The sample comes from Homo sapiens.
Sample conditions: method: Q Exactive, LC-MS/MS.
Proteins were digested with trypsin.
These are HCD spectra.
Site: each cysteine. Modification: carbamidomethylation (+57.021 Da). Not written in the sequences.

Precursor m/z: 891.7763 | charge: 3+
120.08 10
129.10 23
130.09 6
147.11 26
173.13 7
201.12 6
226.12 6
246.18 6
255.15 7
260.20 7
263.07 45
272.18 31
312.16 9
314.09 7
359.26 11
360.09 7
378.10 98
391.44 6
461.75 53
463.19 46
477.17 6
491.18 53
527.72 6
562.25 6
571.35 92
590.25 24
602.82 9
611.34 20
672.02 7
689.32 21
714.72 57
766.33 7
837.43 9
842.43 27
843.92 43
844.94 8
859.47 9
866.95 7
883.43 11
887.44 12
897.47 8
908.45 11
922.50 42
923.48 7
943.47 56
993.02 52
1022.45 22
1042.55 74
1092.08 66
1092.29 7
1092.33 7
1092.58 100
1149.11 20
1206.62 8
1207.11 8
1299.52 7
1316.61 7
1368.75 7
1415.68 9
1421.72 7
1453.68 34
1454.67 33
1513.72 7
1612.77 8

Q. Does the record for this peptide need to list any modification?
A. Yes. On the peptide: oxidation on M1.

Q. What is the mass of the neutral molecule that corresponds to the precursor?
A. 2672.307 Da [(m/z − 1.00728) × 3].

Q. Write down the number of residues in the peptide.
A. 25 residues.

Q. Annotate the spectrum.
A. 147.11 y1 +K, 260.20 y2 +I, 359.26 y3 +V, 571.35 y5 +PD, 887.44 y8 +SND, 843.92 y16^2, 943.47 y18^2 +AQ, 993.02 y19^2 +V, 1042.55 y20^2 +V, 1092.08 y21^2 +V, 263.07 b2 +M(ox)D, 378.10 b3 +D, 491.18 b4 +I, 590.25 b5 +V, 689.32 b6 +V, 129.10 y1-H2O, 130.09 y1-NH3, 1612.77 y15-NH3, 360.09 b3-H2O, 923.48 b9-CH4SO, 463.19 a4, 312.16 int. PDV

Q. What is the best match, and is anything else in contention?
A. M(ox)DDIVVVAQGSQASRNVSNDPDVIK, almost certain, 99%

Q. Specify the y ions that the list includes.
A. y1, y2, y3, y5, y8, y16, y18, y19, y20 and y21.